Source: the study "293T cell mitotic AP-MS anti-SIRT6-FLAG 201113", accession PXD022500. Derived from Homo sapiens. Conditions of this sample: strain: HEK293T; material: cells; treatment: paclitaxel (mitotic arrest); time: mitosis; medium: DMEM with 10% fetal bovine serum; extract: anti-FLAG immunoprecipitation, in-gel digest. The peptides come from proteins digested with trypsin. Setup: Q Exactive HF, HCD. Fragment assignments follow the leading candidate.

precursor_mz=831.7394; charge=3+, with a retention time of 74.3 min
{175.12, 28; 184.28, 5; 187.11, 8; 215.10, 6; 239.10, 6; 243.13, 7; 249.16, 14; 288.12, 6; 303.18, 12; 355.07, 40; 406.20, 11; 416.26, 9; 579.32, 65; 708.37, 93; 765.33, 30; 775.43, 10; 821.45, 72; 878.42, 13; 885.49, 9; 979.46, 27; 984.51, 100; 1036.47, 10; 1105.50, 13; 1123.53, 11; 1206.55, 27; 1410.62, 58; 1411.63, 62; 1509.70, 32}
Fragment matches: y1 (175.12); y2 (303.18); y3 (416.26); y4 (579.32); y5 (708.37); y6 (821.45); y7 (984.51); b6 (765.33); b8 (979.46); b9 (1036.47); b13 (1410.62); b14 (1509.70); b10-18 (1105.50); b11-18 (1206.55); internal DV-28 (187.11); internal DV (215.10); internal LE (243.13); internal TAD (288.12); internal YLE (406.20); b13 iso1 (1411.63)
Likeliest peptide: C(pyrocam)LELEHLTGSTADVYLEYIQR (confidence 65%) / anything else (confidence 35%)